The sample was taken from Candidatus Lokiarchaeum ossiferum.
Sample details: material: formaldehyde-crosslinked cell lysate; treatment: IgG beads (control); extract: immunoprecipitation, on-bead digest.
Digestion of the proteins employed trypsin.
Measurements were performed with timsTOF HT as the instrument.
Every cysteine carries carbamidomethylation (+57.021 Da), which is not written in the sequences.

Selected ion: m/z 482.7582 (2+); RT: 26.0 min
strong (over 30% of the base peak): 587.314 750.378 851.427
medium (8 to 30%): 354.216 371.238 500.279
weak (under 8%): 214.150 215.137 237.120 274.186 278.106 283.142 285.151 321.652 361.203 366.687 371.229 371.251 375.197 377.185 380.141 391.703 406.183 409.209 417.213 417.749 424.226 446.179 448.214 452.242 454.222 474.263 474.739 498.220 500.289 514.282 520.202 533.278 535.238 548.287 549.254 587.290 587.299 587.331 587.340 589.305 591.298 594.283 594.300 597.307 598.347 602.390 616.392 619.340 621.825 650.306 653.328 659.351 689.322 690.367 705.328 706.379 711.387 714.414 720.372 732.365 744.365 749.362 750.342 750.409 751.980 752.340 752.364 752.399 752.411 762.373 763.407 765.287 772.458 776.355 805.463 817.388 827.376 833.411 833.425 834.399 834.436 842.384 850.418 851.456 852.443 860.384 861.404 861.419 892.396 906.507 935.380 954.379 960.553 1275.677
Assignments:
| m/z | ion |
|---|---|
| 274.186 | y2 +VR |
| 371.238 | y3 +P |
| 500.279 | y4 +E |
| 587.314 | y5 +S |
| 750.378 | y6 +Y |
| 851.427 | y7 +T |
| 215.137 | b2 +LT |
| 594.283 | b5 +YSE |
| 354.216 | y3-NH3 |
| 285.151 | y5-H2O++ |
| 732.365 | y6-H2O |
| 366.687 | y6-H2O++ |
| 833.411 | y7-H2O |
| 834.399 | y7-NH3 |
| 417.213 | y7-H2O++ |
| 380.141 | int YSE |
Putative peptide: LTYSEPVR (prob. 0.99)
Molecular formula: C43H69N11O14 | Calculated monoisotopic mass: 963.5025 Da | Explained intensity: 60% | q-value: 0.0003 | From protein: Proteasome subunit alpha (NEF87_003031, A0ABY6HTK3) | Residues: 102-109 | Measured neutral mass: 963.502 Da | Stretches of unproven order: V7-R8